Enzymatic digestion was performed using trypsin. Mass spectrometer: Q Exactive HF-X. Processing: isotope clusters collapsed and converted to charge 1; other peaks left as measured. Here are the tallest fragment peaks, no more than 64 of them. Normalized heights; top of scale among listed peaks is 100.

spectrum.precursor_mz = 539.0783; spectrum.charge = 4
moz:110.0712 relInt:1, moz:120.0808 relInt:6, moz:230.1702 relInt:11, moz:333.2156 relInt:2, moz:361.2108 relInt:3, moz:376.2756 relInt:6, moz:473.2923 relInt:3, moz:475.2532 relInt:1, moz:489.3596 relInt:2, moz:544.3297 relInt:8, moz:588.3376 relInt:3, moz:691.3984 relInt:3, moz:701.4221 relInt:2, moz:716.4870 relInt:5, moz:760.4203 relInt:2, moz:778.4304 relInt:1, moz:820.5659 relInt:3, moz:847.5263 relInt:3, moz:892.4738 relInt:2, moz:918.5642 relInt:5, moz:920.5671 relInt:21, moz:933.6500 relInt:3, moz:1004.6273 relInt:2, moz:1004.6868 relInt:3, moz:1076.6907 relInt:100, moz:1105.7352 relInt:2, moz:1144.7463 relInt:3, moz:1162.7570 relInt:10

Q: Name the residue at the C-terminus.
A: K = lysine.

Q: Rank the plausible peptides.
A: (+229.16)-ATAAFSNVGTAISK(+229.16)K(+229.16)
Confidence: confident, 99%

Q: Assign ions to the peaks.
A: 376.2756 -> y1+ | 820.5659 -> y3+ | 933.6500 -> y4+ | 1004.6868 -> y5+ | 1105.7352 -> y6+ | 1162.7570 -> y7+ | 473.2923 -> b3+ | 544.3297 -> b4+ | 691.3984 -> b5+ | 778.4304 -> b6+ | 892.4738 -> b7+ | 1144.7463 -> y7-H2O+ | 760.4203 -> b6-H2O+ | 120.0808 -> F immonium | 230.1702 -> tag ion

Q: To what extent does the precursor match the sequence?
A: Calculated m/z: 539.0779; error: +0.8 ppm.